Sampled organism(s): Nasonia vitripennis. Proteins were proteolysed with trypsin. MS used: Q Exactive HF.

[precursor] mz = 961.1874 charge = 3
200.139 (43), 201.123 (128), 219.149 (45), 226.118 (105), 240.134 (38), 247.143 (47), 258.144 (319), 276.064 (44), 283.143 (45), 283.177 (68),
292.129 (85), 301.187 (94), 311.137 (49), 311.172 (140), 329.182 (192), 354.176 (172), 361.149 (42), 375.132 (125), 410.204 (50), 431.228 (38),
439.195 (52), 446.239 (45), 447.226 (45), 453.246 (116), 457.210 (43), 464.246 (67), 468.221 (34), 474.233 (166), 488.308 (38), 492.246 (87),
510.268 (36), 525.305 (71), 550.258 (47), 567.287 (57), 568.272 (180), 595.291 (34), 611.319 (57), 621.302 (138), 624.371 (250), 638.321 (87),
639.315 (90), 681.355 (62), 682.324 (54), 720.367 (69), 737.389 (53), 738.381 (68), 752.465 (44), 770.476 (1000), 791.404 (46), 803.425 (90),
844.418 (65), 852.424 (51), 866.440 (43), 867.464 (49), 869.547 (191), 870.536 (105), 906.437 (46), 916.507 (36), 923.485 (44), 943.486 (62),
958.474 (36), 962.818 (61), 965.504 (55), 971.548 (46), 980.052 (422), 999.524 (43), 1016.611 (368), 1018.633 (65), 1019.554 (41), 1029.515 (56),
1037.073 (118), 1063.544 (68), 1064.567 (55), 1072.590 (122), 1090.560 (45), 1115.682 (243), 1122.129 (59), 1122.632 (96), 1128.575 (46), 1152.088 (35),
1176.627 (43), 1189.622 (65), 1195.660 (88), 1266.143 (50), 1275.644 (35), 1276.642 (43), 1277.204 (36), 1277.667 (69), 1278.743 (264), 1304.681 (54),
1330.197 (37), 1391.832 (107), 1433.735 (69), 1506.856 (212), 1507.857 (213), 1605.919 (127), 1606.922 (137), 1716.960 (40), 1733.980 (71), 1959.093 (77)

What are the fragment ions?
201.123 -> b2 | 219.149 -> int FV-CO | 226.118 -> int PQ | 240.134 -> b3-H2O | 247.143 -> int FV | 258.144 -> b3 | 283.143 -> int YF-CO | 283.177 -> int PGK | 292.129 -> int GAY | 301.187 -> a4 | 311.137 -> int YF | 311.172 -> b4-H2O | 329.182 -> b4 | 354.176 -> int PQQ | 439.195 -> int GAYF | 453.246 -> int PQQV | 468.221 -> int NPQQ | 474.233 -> b5-H2O | 488.308 -> y4 | 492.246 -> b5 | 525.305 -> int PGKEL | 568.272 -> int PQQVD | 611.319 -> a6 | 621.302 -> b6-H2O | 624.371 -> int PGKELV | 639.315 -> b6 | 681.355 -> int PQQVDL | 720.367 -> b7-H2O | 738.381 -> b7 | 752.465 -> y7-H2O | 770.476 -> y7 | 791.404 -> b8-H2O | 869.547 -> y8 | 906.437 -> b9-NH3 | 980.052 -> y17^2 | 1016.611 -> y9 | 1037.073 -> y18^2 | 1072.590 -> y19^2 | 1115.682 -> y10 | 1122.129 -> y20^2 | 1122.632 -> y20^2+i | 1195.660 -> y21^2 | 1276.642 -> b12 | 1278.743 -> y11 | 1391.832 -> y12 | 1506.856 -> y13 | 1507.857 -> y13+i | 1605.919 -> y14 | 1606.922 -> y14+i | 1716.960 -> y15-NH3 | 1733.980 -> y15 | 1959.093 -> y17

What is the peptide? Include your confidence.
{"SLGAYFVANPQQVDLYVFVPGKELVK": "99%"}

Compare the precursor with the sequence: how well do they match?
Error in ppm: -0.8 (calculated m/z 961.1881).